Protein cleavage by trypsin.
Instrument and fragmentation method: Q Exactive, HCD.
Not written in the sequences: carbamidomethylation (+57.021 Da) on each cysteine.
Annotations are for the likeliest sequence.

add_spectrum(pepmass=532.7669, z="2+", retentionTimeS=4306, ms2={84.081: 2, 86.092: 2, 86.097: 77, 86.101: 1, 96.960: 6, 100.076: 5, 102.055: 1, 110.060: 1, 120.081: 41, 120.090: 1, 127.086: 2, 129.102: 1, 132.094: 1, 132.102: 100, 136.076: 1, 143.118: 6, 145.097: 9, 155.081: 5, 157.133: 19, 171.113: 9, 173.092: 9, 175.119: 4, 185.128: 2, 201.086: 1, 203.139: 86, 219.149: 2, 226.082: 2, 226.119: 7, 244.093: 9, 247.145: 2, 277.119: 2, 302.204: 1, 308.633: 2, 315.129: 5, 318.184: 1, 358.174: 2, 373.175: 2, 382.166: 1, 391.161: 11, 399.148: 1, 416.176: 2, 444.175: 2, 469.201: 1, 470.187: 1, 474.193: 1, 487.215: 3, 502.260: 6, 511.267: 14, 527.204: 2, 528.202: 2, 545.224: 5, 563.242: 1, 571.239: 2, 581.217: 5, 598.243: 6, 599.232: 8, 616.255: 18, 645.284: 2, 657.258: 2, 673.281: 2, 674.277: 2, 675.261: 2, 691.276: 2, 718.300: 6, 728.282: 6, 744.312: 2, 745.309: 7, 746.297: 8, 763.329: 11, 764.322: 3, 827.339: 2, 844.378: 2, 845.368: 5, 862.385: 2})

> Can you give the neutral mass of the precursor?
Mass (neutral) 1063.519 Da, computed as (m/z − 1.00728) × 2.

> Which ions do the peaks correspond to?
132.102 [y1 +L] | 203.139 [y2 +A] | 302.204 [y3 +V] | 173.092 [b2 +TA] | 373.175 [b4 +AE] | 487.215 [b5 +N] | 616.255 [b6 +E] | 763.329 [b7 +F] | 862.385 [b8 +V] | 185.128 [y2-H2O] | 155.081 [b2-H2O] | 226.119 [b3-H2O] | 469.201 [b5-H2O] | 470.187 [b5-NH3] | 598.243 [b6-H2O] | 599.232 [b6-NH3] | 745.309 [b7-H2O] | 746.297 [b7-NH3] | 844.378 [b8-H2O] | 845.368 [b8-NH3] | 145.097 [a2] | 143.118 [int(VA-CO)] | 171.113 [int(VA)] | 201.086 [int(AE)] | 219.149 [int(FV-CO)] | 226.082 [int(EN-H2O)] | 244.093 [int(EN)] | 247.145 [int(FV)] | 277.119 [int(EF)] | 315.129 [int(AEN)] | 318.184 [int(FVA)] | 391.161 [int(NEF)] | 444.175 [int(AENE)] | 86.097 [L/I immonium] | 102.055 [E immonium] | 120.081 [F immonium]

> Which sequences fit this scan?
TAAENEFVAL
Chance of being right: 99%